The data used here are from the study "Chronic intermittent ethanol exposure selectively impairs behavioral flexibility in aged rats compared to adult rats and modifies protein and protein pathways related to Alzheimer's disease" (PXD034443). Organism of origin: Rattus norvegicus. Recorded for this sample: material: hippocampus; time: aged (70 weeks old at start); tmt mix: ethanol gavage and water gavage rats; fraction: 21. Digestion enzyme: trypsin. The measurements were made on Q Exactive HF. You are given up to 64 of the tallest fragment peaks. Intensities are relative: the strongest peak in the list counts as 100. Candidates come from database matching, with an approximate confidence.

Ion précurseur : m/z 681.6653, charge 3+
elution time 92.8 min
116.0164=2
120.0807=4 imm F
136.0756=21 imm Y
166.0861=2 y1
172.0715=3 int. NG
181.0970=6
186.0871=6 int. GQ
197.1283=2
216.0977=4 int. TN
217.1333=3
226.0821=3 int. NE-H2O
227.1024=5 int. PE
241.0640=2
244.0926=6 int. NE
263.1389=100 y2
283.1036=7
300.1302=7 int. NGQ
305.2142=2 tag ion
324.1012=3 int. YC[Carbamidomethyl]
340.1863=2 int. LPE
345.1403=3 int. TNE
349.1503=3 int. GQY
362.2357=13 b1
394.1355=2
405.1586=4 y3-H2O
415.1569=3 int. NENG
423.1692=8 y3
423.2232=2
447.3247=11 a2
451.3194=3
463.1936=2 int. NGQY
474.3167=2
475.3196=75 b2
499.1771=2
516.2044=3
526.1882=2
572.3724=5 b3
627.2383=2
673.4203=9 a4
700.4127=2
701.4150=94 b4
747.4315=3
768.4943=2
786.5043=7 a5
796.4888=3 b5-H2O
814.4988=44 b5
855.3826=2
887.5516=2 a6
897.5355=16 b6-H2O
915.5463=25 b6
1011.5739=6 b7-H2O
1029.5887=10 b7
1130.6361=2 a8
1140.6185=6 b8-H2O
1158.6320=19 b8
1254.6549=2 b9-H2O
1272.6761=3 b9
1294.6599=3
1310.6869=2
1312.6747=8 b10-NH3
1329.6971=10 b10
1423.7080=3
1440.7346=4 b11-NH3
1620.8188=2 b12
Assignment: [TMTpro]-GLPELTNENGQYC[Carbamidomethyl]PF (prob. 99%)
Molecular formula: C84[13C]7H136N20[15N]2O29S; Calculated mass: 2041.9740 Da; Error: +0.0 ppm; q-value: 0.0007; Protein: Glycogen debranching enzyme (Agl, A6HVA9); Location: 1499-1513; Taxon: Rattus norvegicus; Neutral mass: 2041.974 Da; Stretches of unproven order: Q11-Y12